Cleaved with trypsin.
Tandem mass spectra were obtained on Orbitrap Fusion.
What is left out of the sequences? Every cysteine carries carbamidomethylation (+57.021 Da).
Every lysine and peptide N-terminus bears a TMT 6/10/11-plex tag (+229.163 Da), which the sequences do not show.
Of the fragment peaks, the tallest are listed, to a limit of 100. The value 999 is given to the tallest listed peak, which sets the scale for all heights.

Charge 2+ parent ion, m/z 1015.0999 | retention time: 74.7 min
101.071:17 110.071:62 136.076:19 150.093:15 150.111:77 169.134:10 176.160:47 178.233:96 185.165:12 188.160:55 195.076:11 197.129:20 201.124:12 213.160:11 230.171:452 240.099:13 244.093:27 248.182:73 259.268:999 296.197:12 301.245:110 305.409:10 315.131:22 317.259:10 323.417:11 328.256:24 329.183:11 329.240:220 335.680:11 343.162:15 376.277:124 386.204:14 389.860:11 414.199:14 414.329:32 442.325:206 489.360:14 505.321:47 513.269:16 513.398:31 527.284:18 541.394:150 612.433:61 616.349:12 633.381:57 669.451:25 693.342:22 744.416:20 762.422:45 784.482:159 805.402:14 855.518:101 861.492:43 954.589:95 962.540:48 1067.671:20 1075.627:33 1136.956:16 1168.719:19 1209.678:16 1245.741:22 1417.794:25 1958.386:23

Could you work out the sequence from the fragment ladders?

Precursor: m/z 1015.0999; charge: 2+; neutral mass: 2028.185 Da.

y ladder, starting at 19.018 for water plus a proton, read from the C-terminus:
y1 376.277: +357.259 = K(+229.16)
y2 505.321: +129.044 = E
y3 633.381: +128.060 = Q
y4 762.422: +129.041 = E
y5 861.492: +99.070 = V
y6 962.540: +101.048 = T
y7 1075.627: +113.087 = L/I
y9 1245.741: +170.114 = a gap that fits A + V, or G + L/I (order open)
Between the last y ion and the whole peptide (MH+): 783.45 = an open gap

b series read N-terminus first; origin at a proton (1.007):
b1 329.240: +328.233 = V with the terminal +229.16
b2 442.325: +113.085 = L/I
b3 541.394: +99.069 = V
b4 612.433: +71.039 = A
b5 669.451: +57.018 = G
b6 784.482: +115.031 = D
b7 855.518: +71.036 = A
b8 954.589: +99.071 = V
b9 1067.671: +113.082 = L/I
b10 1168.719: +101.048 = T

So the match is VLVAGDAVITVEQEK, and its mass works out to 2028.187 Da. The steps do not tell L from I, so the letters chosen there are not shown by the ladders.

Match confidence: 99%
Ion assignments: 101.071 -> imm(Q), 185.165 -> internal LV-CO, 201.124 -> internal TV, 213.160 -> internal LV, 230.171 -> tag ion, 244.093 -> internal AGD, 301.245 -> a1+, 315.131 -> internal AGDA, 329.240 -> b1+, 343.162 -> internal VAGD, 376.277 -> y1+, 414.329 -> a2+, 442.325 -> b2+, 505.321 -> y2+, 513.398 -> a3+, 541.394 -> b3+, 612.433 -> b4+, 616.349 -> y3-NH3+, 633.381 -> y3+, 669.451 -> b5+, 744.416 -> y4-H2O+, 762.422 -> y4+, 784.482 -> b6+, 855.518 -> b7+, 861.492 -> y5+, 954.589 -> b8+, 962.540 -> y6+, 1067.671 -> b9+, 1075.627 -> y7+, 1168.719 -> b10+, 1245.741 -> y9+